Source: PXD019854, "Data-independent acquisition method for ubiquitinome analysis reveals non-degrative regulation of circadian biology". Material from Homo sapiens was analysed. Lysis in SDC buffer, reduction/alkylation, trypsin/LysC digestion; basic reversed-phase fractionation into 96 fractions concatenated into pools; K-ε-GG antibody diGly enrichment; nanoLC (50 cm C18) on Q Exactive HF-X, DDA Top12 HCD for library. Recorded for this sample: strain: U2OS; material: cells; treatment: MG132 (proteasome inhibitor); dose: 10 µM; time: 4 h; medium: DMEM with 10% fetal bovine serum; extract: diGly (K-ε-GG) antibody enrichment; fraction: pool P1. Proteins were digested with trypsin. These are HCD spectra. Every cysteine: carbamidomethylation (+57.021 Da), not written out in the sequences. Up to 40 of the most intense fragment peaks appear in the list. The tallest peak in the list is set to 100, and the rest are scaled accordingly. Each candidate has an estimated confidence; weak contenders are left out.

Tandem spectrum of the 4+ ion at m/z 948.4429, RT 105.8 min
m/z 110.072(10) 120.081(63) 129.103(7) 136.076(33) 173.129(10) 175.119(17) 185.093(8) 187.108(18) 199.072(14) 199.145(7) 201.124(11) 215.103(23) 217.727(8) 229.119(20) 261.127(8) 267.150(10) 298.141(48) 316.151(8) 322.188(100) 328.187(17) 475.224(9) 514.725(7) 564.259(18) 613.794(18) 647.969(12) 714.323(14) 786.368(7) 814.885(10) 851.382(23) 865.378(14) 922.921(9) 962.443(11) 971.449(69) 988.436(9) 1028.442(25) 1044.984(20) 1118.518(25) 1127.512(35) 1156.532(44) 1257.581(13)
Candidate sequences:
* DVLM(ox)QDFYVVESIFFPSEGSNLTPAHHYNDFR (0.99)
Elemental formula: C173H244N42O53S | Calculated mass: 3789.7410 Da | Share of listed intensity explained: 90% | Protein match: Phosphatidylinositol 4-phosphate 5-kinase type-1 alpha (PIP5K1A, Q99755) | Protein's organism: Homo sapiens | Neutral mass: 3789.742 Da | Order taken from the database: D1-V2, Q5-F7, V10-I13, S17-E18, S20-L22, P24-A25, Y28-D30
Peak assignments: 110.072 = immonium H, 120.081 = immonium F, 136.076 = immonium Y, 173.129 = int. SI-CO, 175.119 = y1, 185.093 = int. PS, 187.108 = a2, 199.145 = int. VV, 201.124 = int. SI, 215.103 = b2, 229.119 = int. VE, 261.127 = int. LM(ox), 298.141 = int. VES-H2O, 316.151 = int. VES, 322.188 = y2, 328.187 = b3, 475.224 = b4, 647.969 = y17+++, 714.323 = y5, 786.368 = y13++, 814.885 = y14++, 851.382 = y6, 865.378 = b7, 922.921 = y16++, 962.443 = y17-H2O++, 971.449 = y17++, 988.436 = y7, 1028.442 = b8, 1044.984 = y18++, 1118.518 = y19++, 1127.512 = b9, 1156.532 = y9, 1257.581 = y10